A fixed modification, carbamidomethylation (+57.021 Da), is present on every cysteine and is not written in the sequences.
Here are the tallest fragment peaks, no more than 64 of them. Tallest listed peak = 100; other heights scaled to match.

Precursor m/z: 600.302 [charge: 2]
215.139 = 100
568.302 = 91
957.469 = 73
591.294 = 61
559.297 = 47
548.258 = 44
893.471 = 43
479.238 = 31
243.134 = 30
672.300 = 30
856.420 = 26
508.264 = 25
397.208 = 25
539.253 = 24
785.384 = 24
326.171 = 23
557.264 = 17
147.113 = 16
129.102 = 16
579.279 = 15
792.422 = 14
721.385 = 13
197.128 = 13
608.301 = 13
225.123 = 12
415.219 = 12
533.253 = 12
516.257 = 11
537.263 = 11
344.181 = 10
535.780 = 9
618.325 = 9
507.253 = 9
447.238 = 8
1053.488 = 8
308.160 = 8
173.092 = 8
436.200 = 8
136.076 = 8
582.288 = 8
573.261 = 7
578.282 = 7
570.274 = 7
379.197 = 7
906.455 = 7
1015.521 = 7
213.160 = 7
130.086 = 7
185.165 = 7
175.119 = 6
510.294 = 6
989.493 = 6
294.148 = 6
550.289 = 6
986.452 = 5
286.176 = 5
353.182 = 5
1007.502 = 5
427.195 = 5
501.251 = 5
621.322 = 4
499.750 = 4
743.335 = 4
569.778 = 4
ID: unknown

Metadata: This one is from Homo sapiens. Enzyme used for proteolysis: trypsin. Run on Orbitrap Fusion Lumos.